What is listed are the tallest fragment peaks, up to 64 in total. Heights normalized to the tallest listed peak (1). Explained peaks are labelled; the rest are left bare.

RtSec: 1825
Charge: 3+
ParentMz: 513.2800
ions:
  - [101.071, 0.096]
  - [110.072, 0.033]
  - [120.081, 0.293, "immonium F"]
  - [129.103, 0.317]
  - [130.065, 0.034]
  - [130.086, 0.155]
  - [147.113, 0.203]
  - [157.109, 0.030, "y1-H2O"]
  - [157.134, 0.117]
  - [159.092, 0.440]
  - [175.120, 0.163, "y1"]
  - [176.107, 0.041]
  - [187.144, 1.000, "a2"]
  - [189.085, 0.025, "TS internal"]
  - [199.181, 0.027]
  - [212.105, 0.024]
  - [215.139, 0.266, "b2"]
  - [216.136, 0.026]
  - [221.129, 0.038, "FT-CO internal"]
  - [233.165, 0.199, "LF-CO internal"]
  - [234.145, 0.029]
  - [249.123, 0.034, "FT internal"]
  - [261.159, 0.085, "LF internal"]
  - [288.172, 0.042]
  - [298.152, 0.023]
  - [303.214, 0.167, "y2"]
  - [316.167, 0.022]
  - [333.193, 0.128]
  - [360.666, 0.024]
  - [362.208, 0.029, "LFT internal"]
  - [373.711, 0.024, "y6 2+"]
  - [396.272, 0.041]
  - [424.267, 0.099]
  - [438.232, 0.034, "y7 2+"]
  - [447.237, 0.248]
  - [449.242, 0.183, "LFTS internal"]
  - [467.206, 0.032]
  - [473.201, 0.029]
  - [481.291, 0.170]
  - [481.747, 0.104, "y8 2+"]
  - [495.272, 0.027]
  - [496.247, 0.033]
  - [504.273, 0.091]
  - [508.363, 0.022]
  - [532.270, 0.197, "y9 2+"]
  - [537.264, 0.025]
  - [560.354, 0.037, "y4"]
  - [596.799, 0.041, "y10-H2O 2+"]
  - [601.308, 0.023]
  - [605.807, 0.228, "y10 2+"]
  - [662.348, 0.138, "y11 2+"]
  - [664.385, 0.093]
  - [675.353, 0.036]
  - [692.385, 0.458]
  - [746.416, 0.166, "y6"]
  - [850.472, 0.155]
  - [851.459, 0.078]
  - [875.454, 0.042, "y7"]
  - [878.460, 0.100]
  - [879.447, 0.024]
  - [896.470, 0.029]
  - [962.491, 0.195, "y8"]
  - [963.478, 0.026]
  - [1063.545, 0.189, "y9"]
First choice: TLLFTSEGEKEKR (prob. 99%)
Formula: C67H112N18O23
Calculated monoisotopic mass: 1536.8148 Da
Mass error: +2.2 ppm
From protein: Carbonic anhydrase 5B, mitochondrial (CA5B, Q9Y2D0)
Residues: 264-276
Neutral mass: 1536.818 Da
Order taken from the database: T1-L2, G8-E9, K10-E11

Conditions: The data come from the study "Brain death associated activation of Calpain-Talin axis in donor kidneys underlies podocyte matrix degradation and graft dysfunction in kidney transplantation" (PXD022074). Species sampled: Homo sapiens. The study asks whether proteolytic degradation of podocyte cytoskeletal proteins in kidneys donated after brain death relates to post-transplant graft dysfunction. Pooled donor kidney biopsies from suboptimal and good outcome groups were separated by SDS-PAGE, and gel lanes were cut into slices for protein topography and migration analysis (PROTOMAP). Each pool was run in two aliquot lanes. Sample details: run type: fraction series; material: kidney cortex biopsy, pooled; fraction: gel slice 17. The peptides come from proteins digested with trypsin. Mass spectrometer used: Q Exactive HF.